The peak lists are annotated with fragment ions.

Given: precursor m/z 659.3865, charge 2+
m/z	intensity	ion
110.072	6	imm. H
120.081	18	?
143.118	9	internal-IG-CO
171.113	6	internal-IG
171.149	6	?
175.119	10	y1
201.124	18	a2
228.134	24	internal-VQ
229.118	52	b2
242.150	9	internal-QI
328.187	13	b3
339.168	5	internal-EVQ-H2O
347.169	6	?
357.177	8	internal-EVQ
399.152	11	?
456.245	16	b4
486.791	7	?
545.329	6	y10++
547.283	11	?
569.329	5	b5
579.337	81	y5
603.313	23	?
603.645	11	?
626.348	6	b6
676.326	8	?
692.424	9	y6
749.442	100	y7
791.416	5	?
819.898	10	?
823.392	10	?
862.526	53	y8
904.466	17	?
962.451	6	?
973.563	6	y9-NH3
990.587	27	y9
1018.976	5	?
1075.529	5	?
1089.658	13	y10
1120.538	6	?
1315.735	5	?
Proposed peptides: {"VEVQIGIPGHLR": 0.99}
Precursor mass error: +1.5 ppm
Share of listed intensity explained: 74%
Backbone bonds with an ion: 7 of 11
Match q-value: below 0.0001
From protein: Lysyl oxidase homolog 3 (Loxl3, Q9Z175)
Protein positions: 431-442
Species: Mus musculus
Observed mass: 1316.758 Da
Residues whose order the peaks leave open: V1-E2, P8-L11

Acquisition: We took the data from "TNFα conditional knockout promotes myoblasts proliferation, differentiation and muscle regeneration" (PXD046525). The analysed material came from Mus musculus. Sample conditions: material: primary myoblasts; genotype: floxed control (Tnf flox); time: 2 days differentiation; extract: cytoplasmic protein fraction. Peptides were produced with trypsin as the protease. Fragmentation by HCD; spectra measured on Orbitrap Exploris 480.